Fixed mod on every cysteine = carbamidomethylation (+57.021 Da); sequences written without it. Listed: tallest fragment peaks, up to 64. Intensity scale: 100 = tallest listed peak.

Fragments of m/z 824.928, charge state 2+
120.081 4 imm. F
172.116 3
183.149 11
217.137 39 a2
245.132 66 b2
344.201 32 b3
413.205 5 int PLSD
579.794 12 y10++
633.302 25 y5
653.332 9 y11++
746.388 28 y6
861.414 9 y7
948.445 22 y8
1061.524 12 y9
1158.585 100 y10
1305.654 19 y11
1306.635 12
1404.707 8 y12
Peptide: MLVFPLSDIPEMTR (secure, 99%)
Calculated mass: 1647.8364 Da | Intensity explained: 94% | Backbone bonds with an ion: 8 of 13 | Taxon: Brucella abortus | Precursor neutral mass: 1647.841 Da

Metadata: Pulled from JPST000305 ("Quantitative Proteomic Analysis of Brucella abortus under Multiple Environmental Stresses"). Sample from Brucella abortus. Sample conditions: strain: 104-M; material: cells. Proteolytic enzyme: trypsin. Spectra were acquired on Q Exactive.